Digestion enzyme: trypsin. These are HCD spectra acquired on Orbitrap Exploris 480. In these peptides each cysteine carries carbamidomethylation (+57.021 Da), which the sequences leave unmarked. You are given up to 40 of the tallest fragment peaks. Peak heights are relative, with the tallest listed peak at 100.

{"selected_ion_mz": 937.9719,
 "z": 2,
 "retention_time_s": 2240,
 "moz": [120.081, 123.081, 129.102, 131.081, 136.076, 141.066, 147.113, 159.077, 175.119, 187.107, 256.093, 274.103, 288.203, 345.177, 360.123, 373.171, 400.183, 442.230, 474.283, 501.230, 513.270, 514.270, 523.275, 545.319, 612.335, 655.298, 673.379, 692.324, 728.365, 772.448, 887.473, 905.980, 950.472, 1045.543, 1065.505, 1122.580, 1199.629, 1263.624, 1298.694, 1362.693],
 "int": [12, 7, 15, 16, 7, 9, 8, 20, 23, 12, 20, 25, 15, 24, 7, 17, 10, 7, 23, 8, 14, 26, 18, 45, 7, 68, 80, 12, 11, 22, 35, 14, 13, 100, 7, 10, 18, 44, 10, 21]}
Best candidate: AAGAELVGM[+15.9949]EDLADQIKK (toss-up, 60%)
Marked peaks:
y1-H2O	129.102
y1	147.113
b5	400.183
b6	513.270
b7	612.335
p-CH4SO++	905.980
y11-CH4SO	1199.629
y11	1263.624
y12-CH4SO	1298.694
y12	1362.693